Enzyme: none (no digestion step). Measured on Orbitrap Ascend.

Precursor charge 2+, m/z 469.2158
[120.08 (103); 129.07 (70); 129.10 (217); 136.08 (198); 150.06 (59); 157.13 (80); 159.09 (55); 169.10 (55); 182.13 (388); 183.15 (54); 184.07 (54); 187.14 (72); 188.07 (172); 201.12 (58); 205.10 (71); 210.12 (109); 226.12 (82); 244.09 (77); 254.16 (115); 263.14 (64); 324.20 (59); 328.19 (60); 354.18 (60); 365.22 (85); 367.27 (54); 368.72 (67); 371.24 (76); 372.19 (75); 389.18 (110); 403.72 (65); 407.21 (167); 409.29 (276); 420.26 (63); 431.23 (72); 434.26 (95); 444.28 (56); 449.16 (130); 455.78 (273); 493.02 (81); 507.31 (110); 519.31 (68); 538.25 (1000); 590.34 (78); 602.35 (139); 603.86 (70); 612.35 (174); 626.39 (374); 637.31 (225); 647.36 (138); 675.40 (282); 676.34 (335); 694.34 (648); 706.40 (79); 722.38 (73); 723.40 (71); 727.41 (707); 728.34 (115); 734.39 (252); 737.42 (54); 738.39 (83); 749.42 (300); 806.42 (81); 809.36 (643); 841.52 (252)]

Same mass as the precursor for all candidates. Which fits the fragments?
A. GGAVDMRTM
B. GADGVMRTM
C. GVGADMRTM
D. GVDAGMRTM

Choice B, GADGVMRTM.

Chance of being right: 99%
Marked peaks: 150.06 [y1] | 407.21 [y3] | 538.25 [y4] | 637.31 [y5] | 694.34 [y6] | 809.36 [y7] | 129.07 [b2] | 244.09 [b3]